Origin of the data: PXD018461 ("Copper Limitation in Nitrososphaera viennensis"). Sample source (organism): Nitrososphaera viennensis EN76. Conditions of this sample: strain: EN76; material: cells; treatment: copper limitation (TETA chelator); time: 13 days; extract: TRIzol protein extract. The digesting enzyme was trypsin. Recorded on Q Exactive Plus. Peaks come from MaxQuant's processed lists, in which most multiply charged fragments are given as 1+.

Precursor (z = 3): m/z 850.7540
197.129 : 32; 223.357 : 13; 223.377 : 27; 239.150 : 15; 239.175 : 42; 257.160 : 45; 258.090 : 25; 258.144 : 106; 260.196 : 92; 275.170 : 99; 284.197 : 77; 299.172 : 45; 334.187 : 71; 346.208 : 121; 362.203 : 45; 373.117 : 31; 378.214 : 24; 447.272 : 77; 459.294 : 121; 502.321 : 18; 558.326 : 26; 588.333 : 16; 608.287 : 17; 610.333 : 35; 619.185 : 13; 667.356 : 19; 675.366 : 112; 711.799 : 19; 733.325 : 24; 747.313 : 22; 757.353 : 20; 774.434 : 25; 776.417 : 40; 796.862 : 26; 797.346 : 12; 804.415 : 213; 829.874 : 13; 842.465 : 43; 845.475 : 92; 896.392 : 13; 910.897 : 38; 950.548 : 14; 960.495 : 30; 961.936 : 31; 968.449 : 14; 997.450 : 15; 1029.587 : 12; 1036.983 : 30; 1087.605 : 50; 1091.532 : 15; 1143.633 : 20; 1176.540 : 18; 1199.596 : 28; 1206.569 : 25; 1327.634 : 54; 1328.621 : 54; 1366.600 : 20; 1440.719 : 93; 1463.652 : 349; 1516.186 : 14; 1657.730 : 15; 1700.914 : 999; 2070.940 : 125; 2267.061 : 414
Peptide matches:
  AVIPVHLYGHPC[Carbamidomethyl]DMDAVSELAQK - 99%
Modified residues: carbamidomethylation on C12 | Calculated mass: 2549.2407 Da | Precursor error: -0.2 ppm | Intensity explained: 50% | Bond coverage: 17 of 22 | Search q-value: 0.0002 | Protein match: Putative PLP-dependent glutamine-scyllo-inositol transaminase (NVIE_023850, A0A060HT36) | Organism: Nitrososphaera viennensis | Observed mass: 2549.240 Da
Annotated peaks: int. PV (197.129), y2-H2O (257.160), int. PC[Carbamidomethyl] (258.090), y2-NH3 (258.144), y2 (275.170), b3 (284.197), int. PVH (334.187), y3 (346.208), int. PC[Carbamidomethyl]D (373.117), b8^2+ (447.272), y4 (459.294), y5 (588.333), int. PVHLY (610.333), int. PC[Carbamidomethyl]DMD (619.185), int. PVHLYG (667.356), y6 (675.366), y7 (774.434), y8 (845.475), y16^2+ (910.897), b9 (950.548), y9 (960.495), b10 (1087.605), y10 (1091.532), y11 (1206.569), y12 (1366.600), y13 (1463.652), y15 (1657.730), y18 (2070.940), y20 (2267.061)